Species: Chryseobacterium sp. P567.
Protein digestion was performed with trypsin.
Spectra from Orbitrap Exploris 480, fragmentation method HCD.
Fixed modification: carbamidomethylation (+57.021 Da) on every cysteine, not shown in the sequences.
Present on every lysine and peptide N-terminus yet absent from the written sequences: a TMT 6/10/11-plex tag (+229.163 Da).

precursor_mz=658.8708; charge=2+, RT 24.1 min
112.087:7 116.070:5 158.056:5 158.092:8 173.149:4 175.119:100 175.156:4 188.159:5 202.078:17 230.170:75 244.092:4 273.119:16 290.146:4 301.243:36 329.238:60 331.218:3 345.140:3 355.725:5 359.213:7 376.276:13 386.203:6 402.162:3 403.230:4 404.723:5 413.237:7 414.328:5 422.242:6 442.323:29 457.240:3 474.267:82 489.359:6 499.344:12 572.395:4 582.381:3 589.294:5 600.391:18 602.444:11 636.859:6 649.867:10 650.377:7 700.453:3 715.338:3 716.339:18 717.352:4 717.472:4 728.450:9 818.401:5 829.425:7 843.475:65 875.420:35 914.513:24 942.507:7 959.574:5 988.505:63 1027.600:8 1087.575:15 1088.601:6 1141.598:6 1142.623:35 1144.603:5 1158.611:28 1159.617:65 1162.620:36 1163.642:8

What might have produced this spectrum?
VIGTQDALDR
Probability: 0.99

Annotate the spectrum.
y1 175.12, y2 290.15, y3 403.23, y4 474.27, y5 589.29, y6 717.35, y7 818.40, y8 875.42, y9 988.51, b1 329.24, b2 442.32, b3 499.34, b4 600.39, b5 728.45, b6 843.48, b7 914.51, b8 1027.60, b9 1142.62, y1-NH3 158.09, y2-NH3 273.12, y3-NH3 386.20, y4-NH3 457.24, b4-H2O 582.38, a1 301.24, a2 414.33, a4 572.40, a5 700.45, precursor-H2O++ 649.87, QD internal 244.09, TQD internal 345.14, GTQD internal 402.16, imm(R-NH3) 112.09, tag ion 230.17

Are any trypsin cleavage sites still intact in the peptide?
The peptide contains none.

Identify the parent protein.
DNA gyrase subunit A (gyrA, A0AAD0YRM2, Chryseobacterium indologenes), residues 384 to 393.